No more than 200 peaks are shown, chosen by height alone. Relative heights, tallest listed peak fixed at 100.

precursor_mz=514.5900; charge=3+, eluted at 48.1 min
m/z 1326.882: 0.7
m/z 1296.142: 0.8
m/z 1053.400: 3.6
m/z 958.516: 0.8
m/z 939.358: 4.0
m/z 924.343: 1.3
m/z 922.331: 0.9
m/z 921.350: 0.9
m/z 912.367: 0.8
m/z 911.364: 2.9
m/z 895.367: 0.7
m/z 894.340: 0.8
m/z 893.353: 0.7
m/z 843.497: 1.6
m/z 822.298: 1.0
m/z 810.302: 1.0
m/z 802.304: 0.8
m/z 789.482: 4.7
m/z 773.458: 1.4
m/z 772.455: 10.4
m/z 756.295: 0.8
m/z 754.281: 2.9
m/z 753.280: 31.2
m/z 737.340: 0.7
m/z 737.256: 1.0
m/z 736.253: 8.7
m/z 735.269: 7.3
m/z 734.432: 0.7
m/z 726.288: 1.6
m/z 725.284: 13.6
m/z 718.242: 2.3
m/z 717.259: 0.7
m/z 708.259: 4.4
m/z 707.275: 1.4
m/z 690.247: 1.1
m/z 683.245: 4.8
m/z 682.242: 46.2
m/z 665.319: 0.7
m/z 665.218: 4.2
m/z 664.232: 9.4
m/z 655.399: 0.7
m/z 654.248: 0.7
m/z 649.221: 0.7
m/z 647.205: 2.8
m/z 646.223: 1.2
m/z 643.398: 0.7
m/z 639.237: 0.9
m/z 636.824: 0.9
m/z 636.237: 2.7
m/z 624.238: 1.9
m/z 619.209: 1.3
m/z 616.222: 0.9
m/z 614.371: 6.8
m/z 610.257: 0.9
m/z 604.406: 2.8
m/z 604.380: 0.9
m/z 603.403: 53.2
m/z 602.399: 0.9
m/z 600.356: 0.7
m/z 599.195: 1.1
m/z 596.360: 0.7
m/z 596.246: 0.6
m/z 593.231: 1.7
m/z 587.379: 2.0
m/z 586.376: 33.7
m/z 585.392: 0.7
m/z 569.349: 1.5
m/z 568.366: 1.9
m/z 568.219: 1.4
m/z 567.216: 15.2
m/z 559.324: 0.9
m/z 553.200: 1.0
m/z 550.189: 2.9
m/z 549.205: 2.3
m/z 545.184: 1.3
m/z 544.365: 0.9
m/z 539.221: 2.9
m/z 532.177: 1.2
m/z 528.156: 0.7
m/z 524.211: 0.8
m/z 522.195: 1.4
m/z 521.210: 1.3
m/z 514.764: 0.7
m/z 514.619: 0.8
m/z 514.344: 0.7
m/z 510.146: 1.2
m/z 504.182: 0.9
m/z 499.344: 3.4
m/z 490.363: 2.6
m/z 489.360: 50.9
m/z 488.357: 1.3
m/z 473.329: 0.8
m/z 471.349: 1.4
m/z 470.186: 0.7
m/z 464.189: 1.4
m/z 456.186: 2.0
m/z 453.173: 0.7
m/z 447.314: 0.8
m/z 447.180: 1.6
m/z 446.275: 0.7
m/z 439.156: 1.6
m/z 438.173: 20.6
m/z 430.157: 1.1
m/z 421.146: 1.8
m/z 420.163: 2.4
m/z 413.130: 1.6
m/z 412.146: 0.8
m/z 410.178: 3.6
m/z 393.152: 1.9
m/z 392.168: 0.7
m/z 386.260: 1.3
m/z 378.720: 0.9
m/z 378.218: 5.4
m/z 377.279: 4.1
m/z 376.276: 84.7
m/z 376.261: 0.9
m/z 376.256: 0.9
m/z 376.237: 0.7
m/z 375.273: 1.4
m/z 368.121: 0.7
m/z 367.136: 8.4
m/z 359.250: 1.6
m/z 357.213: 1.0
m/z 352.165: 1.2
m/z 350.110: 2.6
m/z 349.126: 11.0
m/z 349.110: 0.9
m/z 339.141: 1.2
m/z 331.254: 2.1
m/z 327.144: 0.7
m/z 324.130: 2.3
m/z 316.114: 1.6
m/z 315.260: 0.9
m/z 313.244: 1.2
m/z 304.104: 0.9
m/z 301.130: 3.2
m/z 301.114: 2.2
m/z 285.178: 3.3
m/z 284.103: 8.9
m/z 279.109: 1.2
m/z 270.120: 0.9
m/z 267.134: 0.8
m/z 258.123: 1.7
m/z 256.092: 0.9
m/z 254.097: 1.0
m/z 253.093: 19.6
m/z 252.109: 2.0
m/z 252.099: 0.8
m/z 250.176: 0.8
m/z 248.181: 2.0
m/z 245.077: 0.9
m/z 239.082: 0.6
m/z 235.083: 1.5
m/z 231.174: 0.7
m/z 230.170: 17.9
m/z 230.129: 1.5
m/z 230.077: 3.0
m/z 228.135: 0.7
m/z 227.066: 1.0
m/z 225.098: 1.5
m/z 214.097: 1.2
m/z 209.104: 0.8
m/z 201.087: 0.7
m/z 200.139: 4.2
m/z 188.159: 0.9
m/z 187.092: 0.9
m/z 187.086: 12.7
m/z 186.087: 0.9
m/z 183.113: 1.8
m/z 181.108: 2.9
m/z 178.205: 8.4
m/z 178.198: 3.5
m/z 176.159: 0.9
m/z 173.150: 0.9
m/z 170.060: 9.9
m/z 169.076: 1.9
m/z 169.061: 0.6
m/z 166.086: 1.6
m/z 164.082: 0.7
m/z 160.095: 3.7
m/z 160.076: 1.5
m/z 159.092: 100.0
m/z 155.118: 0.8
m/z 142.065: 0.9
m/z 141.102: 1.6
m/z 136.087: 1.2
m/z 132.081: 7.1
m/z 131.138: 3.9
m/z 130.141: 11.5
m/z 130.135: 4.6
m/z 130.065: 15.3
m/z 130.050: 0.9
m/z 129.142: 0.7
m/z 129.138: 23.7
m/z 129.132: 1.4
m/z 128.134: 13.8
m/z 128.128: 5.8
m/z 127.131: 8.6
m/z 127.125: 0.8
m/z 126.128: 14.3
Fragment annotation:
126.128 → tag reporter
127.125 → tag reporter
127.131 → tag reporter
128.128 → tag reporter
128.134 → tag reporter
129.132 → tag reporter
129.138 → tag reporter
129.142 → tag reporter
130.135 → tag reporter
130.141 → tag reporter
131.138 → tag reporter
159.092 → immonium W
160.095 → immonium W iso1
186.087 → int(NA)
200.139 → int(NL-CO)
201.087 → int(AE)
225.098 → a2
227.066 → int(ED-H2O)
228.135 → int(NL)
230.077 → int(DN)
230.129 → int(AW-CO)
230.170 → cleaved tag
231.174 → cleaved tag iso1
235.083 → b2-H2O
245.077 → int(ED)
253.093 → b2
254.097 → b2 iso1
258.123 → int(AW)
301.114 → int(DNA)
301.130 → int(WN)
316.114 → int(AED)
339.141 → a3
349.126 → b3-H2O
350.110 → b3-NH3
359.250 → y1-NH3
367.136 → b3
376.276 → y1
377.279 → y1 iso1
410.178 → a4
420.163 → b4-H2O
421.146 → b4-NH3
430.157 → int(DNAE)
438.173 → b4
470.186 → b8++
471.349 → y2-H2O
489.360 → y2
490.363 → y2 iso1
539.221 → a5
549.205 → b5-H2O
550.189 → b5-NH3
567.216 → b5
568.219 → b5 iso1
585.392 → y3-H2O
586.376 → y3-NH3
587.379 → y3-NH3 iso1
603.403 → y3
604.406 → y3 iso1
636.824 → y9-NH3++
654.248 → a6
664.232 → b6-H2O
665.218 → b6-NH3
682.242 → b6
683.245 → b6 iso1
725.284 → a7
726.288 → a7 iso1
735.269 → b7-H2O
736.253 → b7-NH3
737.256 → b7-NH3 iso1
753.280 → b7
754.281 → b7 iso1
772.455 → y4-NH3
773.458 → y4-NH3 iso1
789.482 → y4
843.497 → y5-NH3
911.364 → a8
912.367 → a8 iso1
921.350 → b8-H2O
922.331 → b8-NH3
939.358 → b8
958.516 → y6-NH3
1053.400 → b9
Best hit: HDNAEDAWNLK[+229.1629]
Reliability: 99%
Other contenders: none found
Bond coverage: 9 of 10; Source protein: Leucine-rich PPR motif-containing protein, mitochondrial (Lrpprc, Q6PB66); Position in protein: 723-733; Protein's organism: Mus musculus

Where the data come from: organism=Mus musculus. Study of how liver-specific loss of the biotin ligase Hlcs, which removes all biotin-dependent carboxylation, changes the liver proteome. Livers of 24 h fasted Hlcs floxed mice injected with eGFP (control) or iCre virus were pooled in one TMT 10-plex set and fractionated into 24 fractions. The sample: run type: fraction series; material: liver; genotype: Hlcs floxed; time: 24 h fasted; tmt mix: eGFP-injected control and iCre-injected Hlcs liver knockout; fraction: 24. enzyme=trypsin. For these measurements the instrument was Orbitrap Fusion Lumos and fragmentation was done by HCD.